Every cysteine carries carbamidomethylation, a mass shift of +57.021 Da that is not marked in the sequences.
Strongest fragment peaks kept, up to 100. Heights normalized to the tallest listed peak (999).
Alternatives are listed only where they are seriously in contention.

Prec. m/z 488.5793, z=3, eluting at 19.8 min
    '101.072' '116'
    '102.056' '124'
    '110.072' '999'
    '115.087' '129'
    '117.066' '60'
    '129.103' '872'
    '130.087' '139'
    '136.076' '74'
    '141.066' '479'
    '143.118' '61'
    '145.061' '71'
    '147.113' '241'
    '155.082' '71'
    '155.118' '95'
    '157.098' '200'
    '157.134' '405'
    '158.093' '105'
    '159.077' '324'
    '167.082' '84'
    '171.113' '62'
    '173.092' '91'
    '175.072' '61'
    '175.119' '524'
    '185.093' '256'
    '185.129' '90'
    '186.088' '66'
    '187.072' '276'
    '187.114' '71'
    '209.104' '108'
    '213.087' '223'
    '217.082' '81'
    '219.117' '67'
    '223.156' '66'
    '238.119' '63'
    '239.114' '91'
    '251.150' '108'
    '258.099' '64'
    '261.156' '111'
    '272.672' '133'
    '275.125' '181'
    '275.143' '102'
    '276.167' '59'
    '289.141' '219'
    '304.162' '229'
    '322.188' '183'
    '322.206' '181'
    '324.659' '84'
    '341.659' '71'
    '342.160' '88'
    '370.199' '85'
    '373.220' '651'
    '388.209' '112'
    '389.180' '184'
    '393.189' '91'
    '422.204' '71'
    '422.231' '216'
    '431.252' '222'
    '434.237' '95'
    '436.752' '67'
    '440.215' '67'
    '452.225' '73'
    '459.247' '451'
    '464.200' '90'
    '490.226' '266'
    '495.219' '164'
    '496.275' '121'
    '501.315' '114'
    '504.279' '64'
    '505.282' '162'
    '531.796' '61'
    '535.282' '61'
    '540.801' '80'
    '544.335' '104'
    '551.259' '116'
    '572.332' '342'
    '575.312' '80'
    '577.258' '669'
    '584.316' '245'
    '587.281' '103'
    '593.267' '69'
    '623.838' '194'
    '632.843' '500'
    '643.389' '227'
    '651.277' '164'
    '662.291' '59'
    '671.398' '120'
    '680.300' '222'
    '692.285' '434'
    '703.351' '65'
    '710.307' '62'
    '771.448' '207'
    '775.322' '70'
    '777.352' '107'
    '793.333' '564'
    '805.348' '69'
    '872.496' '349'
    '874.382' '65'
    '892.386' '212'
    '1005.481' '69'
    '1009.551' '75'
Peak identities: 175.119 is y1 | 304.162 is y2 | 490.226 is y4 | 577.258 is y5 | 692.285 is y6 | 793.333 is y7 | 1005.481 is y9 | 185.129 is b2 | 322.188 is b3 | 459.247 is b4 | 572.332 is b5 | 671.398 is b6 | 158.093 is y1-NH3 | 775.322 is y7-H2O | 157.134 is a2 | 431.252 is a4 | 544.335 is a5 | 388.209 is int. IHH | 102.056 is imm E | 110.072 is imm H
ID: AIHHIVTDSGEER
Confidence in the match: firm, 99%
Mods: none
Formula: C61H98N20O22
Calculated mass: 1462.7165 Da
Matched intensity: 34%
Bond coverage: 10 of 12
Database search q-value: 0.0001
Source protein: Peptidoglycan recognition protein 2 (LOC115582391, A0A671VPE1)
Protein's organism: Sparus aurata
Residues whose order the peaks leave open: A1-I2, G10-E11

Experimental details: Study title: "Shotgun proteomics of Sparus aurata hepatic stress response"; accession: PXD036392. The sample is from Sparus aurata. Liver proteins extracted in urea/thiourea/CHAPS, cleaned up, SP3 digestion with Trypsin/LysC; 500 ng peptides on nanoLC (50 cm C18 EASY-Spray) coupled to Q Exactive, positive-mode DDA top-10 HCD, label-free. Protein cleavage by trypsin. Instrument for these spectra: Q Exactive.